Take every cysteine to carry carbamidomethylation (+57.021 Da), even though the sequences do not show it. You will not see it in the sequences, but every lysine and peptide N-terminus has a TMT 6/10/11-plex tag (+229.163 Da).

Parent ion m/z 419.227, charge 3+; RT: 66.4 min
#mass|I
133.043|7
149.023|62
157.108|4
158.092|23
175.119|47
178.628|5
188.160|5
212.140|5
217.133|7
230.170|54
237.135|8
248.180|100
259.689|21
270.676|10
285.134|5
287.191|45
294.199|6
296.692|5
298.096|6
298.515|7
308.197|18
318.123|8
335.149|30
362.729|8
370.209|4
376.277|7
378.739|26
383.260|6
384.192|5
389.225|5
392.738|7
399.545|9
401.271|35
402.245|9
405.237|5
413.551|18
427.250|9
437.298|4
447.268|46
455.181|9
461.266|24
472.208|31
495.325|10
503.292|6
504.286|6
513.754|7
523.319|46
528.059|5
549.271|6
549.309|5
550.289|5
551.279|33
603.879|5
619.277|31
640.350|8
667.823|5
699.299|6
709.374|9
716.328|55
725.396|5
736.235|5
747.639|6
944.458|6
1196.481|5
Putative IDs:
1) GPRPFHCR (prob. 0.99)
Modified residues: only the fixed ones
Formula: C52[13C]4H87N18[15N]O12S
Share of listed intensity explained: 44%
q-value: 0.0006
Protein: Histidine-rich glycoprotein (HRG, P04196)
Protein's organism: Homo sapiens
Measured neutral mass: 1254.659 Da
Stretches of unproven order: P2-R3
Annotated peaks: 133.043 Imm-C(cam), 157.108 y1-H2O, 158.092 y1-NH3, 175.119 y1, 230.170 intact tag, 270.676 b3^2, 287.191 b1, 318.123 y2-NH3, 335.149 y2, 392.738 b5^2, 413.551 precursor-NH3^3, 455.181 y3-NH3, 461.266 b6^2, 472.208 y3, 523.319 b3-NH3, 619.277 y4, 699.299 y5-NH3, 716.328 y5

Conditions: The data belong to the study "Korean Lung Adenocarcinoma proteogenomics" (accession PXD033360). Source organism: Homo sapiens. The sample: material: lung tissue; clinical group: never-smoker lung adenocarcinoma without EGFR or ALK alteration; extract: tryptic peptides, high-pH reversed-phase fraction, global proteome; fraction: 24. The protein sample was treated with trypsin for digestion. Instrument = Q Exactive; fragmentation = HCD.